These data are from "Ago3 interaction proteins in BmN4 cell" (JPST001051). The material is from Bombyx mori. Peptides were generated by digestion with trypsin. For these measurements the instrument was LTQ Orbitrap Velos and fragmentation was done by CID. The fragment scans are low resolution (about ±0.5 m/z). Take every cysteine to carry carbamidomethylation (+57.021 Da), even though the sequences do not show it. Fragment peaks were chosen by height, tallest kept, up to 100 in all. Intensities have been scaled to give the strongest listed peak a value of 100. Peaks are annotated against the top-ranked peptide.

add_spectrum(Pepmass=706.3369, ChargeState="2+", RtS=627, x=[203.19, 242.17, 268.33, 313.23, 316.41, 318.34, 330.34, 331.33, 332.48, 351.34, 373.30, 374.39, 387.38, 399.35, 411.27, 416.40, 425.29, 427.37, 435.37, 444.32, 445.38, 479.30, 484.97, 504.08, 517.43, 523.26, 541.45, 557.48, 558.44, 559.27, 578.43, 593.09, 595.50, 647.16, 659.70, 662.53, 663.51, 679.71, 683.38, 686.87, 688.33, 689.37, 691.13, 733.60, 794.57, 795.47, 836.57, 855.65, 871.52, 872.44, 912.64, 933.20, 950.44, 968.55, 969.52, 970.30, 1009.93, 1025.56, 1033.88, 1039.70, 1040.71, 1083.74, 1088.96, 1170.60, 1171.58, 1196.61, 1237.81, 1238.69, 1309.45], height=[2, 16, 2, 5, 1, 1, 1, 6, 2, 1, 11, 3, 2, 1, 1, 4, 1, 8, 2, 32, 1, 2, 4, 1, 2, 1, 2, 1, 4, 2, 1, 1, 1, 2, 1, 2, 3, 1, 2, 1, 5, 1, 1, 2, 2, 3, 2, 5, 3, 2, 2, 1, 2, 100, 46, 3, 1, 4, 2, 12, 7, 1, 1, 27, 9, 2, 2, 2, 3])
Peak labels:
y5	558.44
y8	871.52
y9	968.55
y9 2+	484.97
y10	1039.70
y11	1170.60
b2	242.17
b3	373.30
b4	444.32
b10	1025.56
b12	1237.81
b4-NH3	427.37
a4	416.40
b3 isotope	374.39
b4 isotope	445.38
y9 isotope	969.52
y10 isotope	1040.71
y11 isotope	1171.58
b12 isotope	1238.69
Putative peptide: IQMAPPTDGNPDR (almost certain)
Mods: none; Calculated mass: 1410.6562 Da; Precursor mass error: +2.2 ppm; Explained intensity: 75%; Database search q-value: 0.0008; Precursor neutral mass: 1410.659 Da